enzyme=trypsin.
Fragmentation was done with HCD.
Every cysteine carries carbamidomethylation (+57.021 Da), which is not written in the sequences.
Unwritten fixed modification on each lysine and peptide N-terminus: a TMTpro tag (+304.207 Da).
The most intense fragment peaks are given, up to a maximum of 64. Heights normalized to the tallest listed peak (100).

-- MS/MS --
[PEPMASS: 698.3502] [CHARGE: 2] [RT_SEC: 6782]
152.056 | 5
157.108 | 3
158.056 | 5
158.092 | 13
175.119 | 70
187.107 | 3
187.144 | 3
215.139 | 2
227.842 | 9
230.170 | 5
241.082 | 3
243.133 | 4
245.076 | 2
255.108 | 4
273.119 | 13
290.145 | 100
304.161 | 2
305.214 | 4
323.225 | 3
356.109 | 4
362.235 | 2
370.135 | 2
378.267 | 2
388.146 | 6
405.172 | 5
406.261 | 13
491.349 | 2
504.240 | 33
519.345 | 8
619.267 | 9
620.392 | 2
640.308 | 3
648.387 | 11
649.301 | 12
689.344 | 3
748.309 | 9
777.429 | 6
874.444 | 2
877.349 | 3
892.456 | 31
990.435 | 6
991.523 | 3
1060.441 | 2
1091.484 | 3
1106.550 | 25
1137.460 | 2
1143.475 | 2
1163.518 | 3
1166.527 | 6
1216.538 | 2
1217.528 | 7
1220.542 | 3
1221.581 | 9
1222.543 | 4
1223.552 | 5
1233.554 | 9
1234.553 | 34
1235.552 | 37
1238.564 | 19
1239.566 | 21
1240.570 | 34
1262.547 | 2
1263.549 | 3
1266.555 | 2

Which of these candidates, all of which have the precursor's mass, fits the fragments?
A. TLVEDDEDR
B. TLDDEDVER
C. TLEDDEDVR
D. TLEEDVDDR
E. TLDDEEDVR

TLEEDVDDR, labeled D. b and y ions matched to peaks: 8 for A, 7 for B, 8 for C, 16 for D and 6 for E.

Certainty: secure, 99%
Peaks accounted for: [(157.108, "y1-H2O"), (158.092, "y1-NH3"), (175.119, "y1"), (215.139, "internal LE-CO"), (243.133, "internal LE"), (245.076, "internal ED"), (273.119, "y2-NH3"), (290.145, "y2"), (305.214, "tag ion"), (378.267, "a1"), (388.146, "y3-NH3"), (405.172, "y3"), (406.261, "b1"), (491.349, "a2"), (504.240, "y4"), (519.345, "b2"), (619.267, "y5"), (620.392, "a3"), (648.387, "b3"), (689.344, "parent-H2O^2"), (748.309, "y6"), (777.429, "b4"), (874.444, "b5-H2O"), (877.349, "y7"), (892.456, "b5"), (990.435, "y8"), (991.523, "b6"), (1106.550, "b7"), (1221.581, "b8")]